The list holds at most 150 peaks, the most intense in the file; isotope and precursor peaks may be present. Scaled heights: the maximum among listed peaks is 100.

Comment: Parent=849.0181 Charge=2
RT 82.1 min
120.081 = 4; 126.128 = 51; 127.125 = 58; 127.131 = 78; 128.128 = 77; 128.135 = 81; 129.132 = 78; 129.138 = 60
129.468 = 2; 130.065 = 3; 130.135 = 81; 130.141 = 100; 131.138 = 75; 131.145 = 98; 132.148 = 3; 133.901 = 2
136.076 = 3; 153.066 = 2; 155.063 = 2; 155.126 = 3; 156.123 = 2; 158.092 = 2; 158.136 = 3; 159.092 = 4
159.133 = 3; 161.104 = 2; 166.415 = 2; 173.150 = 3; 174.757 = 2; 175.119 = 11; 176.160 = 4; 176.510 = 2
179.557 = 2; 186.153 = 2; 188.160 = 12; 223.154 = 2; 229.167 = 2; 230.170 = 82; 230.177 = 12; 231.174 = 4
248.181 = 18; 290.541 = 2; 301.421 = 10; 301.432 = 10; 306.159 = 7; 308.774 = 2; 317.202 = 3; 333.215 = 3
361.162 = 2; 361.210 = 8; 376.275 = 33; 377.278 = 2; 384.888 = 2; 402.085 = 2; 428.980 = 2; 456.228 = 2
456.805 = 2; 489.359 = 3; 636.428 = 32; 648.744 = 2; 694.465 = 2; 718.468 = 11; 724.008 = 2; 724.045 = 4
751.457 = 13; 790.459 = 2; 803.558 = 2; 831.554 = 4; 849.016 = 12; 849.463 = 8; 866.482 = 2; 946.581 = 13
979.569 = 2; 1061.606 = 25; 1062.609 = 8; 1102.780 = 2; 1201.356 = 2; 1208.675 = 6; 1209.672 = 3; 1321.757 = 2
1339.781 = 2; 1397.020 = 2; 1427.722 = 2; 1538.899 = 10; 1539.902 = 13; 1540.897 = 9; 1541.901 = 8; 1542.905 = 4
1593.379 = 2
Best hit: (+229.16)-MK(+229.16)LDDFIK(+229.16)
Confidence: confident
Modifications: a TMT 6/10/11-plex tag on the N-terminus, a TMT 6/10/11-plex tag on K2 and a TMT 6/10/11-plex tag on K8; Molecular formula: C70[13C]12H136N13[15N]3O19S; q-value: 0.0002; Source protein: IQ motif and SEC7 domain-containing protein 2 (Iqsec2, Q5DU25); Location: 896-903; Species: Mus musculus; Neutral mass: 1696.022 Da; Order not fixed by the main ion series: none
Ion assignments: 376.28 -> y1, 489.36 -> y2, 636.43 -> y3, 751.46 -> y4, 866.48 -> y5, 979.57 -> y6, 361.21 -> b1, 718.47 -> b2, 831.55 -> b3, 946.58 -> b4, 1061.61 -> b5, 1208.68 -> b6, 1321.76 -> b7, 333.22 -> a1, 803.56 -> a3, 849.02 -> parent^2, 120.08 -> Imm-F, 230.17 -> tag ion, 126.13 -> reporter ion, 127.13 -> reporter ion, 127.13 -> reporter ion, 128.13 -> reporter ion, 128.14 -> reporter ion, 129.13 -> reporter ion, 129.14 -> reporter ion, 130.14 -> reporter ion, 130.14 -> reporter ion, 131.14 -> reporter ion, 131.15 -> reporter ion, 132.15 -> reporter ion 13C, 231.17 -> tag ion 13C, 377.28 -> y1 13C, 1062.61 -> b5 13C, 1209.67 -> b6 13C

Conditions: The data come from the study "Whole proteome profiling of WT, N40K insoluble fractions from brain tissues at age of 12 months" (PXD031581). Sample: Mus musculus. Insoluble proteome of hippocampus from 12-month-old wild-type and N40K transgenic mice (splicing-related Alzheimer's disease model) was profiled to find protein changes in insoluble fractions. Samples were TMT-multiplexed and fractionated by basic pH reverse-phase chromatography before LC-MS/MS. Conditions of this sample: run type: fraction series; material: hippocampus; time: 12 months of age; extract: RIPA-insoluble fraction (8 M urea, 2% SDS); tmt mix: wild type and N40K transgenic; fraction: 28. The peptides come from proteins digested with trypsin. How were the spectra acquired? On Q Exactive HF, using HCD.